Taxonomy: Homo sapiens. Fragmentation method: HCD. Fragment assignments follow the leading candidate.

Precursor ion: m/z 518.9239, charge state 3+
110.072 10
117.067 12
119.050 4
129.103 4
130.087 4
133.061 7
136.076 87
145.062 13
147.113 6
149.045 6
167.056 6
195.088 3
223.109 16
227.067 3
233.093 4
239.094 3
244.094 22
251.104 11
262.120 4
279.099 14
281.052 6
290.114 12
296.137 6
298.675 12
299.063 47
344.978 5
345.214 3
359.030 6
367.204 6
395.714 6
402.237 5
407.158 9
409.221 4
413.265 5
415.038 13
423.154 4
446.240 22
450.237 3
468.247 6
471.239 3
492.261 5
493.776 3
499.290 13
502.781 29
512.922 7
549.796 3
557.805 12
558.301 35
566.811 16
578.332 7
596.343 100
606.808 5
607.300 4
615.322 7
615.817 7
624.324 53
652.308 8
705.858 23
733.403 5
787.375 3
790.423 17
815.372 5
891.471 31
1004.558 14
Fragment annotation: imm H at 110.07, a2 at 117.07, y1-H2O at 129.10, y1-NH3 at 130.09, imm Y at 136.08, b2 at 145.06, y1 at 147.11, internal GH at 195.09, internal SY-CO at 223.11, internal SY-H2O at 233.09, internal DQ at 244.09, internal SY at 251.10, internal YD at 279.10, b3-H2O at 290.11, internal TGH at 296.14, y6²⁺ at 298.68, y3 at 345.21, y7²⁺ at 367.20, y8²⁺ at 395.71, y4 at 402.24, internal YDQ at 407.16, internal LTGH at 409.22, b4 at 423.15, y9²⁺ at 446.24, internal PPGPT at 450.24, y10-H2O²⁺ at 493.78, y5 at 499.29, y10²⁺ at 502.78, precursor-H2O³⁺ at 512.92, y11-H2O²⁺ at 557.81, y11-NH3²⁺ at 558.30, y11²⁺ at 566.81, y6-H2O at 578.33, y6 at 596.34, y12-H2O²⁺ at 615.32, y12-NH3²⁺ at 615.82, y12²⁺ at 624.32, y13²⁺ at 705.86, y7 at 733.40, y8 at 790.42, y9 at 891.47, y10 at 1004.56
Plausible peptides: {"GSYDQLTGHPPGPTK": "almost certain"}
Monoisotopic mass: 1553.7474 Da | Precursor mass error: +1.6 ppm | Observed mass: 1553.750 Da | Order not fixed by the main ion series: G1-S2, P13-T14